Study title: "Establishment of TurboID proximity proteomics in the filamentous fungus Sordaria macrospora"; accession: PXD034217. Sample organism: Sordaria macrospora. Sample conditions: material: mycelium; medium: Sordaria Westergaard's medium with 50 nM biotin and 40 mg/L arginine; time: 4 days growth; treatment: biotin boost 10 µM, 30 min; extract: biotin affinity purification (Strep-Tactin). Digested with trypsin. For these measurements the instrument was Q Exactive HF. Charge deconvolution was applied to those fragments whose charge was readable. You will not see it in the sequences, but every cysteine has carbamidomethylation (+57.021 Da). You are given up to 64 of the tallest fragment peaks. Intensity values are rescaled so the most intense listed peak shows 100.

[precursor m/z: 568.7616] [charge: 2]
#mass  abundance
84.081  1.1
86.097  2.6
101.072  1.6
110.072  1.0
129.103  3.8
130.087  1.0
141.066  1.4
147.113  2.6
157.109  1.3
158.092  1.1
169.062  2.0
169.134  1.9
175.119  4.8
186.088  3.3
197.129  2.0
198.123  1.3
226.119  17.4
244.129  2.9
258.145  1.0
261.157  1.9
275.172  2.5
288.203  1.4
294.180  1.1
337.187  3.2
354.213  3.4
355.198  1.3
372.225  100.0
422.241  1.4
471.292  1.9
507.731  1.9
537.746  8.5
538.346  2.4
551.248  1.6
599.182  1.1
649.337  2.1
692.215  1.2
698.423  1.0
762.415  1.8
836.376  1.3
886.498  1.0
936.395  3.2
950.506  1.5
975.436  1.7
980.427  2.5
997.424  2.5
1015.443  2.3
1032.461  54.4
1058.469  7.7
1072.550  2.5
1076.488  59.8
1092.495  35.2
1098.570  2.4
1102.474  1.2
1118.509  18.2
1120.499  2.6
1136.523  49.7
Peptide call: TAQMEHILR and a calcium ion in place of two protons (+37.947 Da), position not fixed by the fragments
Probability correct: 0.25
Could also be: another sequence or form (prob. 0.75)
Measured neutral mass: 1135.509 Da
Annotated peaks: [(1136.523, "p+"), (175.119, "y1+"), (86.097, "Imm-L/I"), (538.346, "y4+"), (101.072, "Imm-Q"), (288.203, "y2+"), (157.109, "y1-H2O+"), (836.376, "y6+"), (158.092, "y1-NH3+"), (599.182, "b5+"), (110.072, "Imm-H")]